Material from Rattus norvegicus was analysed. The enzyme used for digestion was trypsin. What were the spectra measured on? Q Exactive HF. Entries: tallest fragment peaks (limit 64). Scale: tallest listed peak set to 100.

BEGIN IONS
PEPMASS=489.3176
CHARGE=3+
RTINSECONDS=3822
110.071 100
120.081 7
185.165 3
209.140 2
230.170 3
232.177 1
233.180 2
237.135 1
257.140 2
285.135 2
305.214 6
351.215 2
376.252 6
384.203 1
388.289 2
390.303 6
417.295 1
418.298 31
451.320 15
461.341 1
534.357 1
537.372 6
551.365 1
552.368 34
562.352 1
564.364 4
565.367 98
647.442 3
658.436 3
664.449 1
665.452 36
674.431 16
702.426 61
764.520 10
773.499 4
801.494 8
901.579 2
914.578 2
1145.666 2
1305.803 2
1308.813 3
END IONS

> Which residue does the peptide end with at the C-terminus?
Residue: lysine (K).

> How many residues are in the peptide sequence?
Length: 7 residues.

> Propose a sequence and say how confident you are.
(+304.21)-IFHVLTK(+304.21)
Estimated confidence: high, 99%

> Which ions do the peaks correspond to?
110.071  imm H
120.081  imm F
209.140  int HV-CO
237.135  int HV
257.140  int FH-CO
285.135  int FH
305.214  cleaved tag
384.203  int FHV
390.303  a1
418.298  b1
451.320  y1
534.357  y2-H2O
537.372  a2
552.368  y2
565.367  b2
647.442  y3-H2O
665.452  y3
674.431  a3
702.426  b3
764.520  y4
773.499  a4
801.494  b4
901.579  y5
914.578  b5

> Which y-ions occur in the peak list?
y1, y2, y3, y4 and y5.

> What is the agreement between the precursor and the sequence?
Theory gives m/z 489.3177; the error is then -0.3 ppm.

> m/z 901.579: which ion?
Ion: y5. m/z: 901.579. Corresponds to the last 5 residues (HVLTK), charge 1+.

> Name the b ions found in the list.
b1, b2, b3, b4 and b5.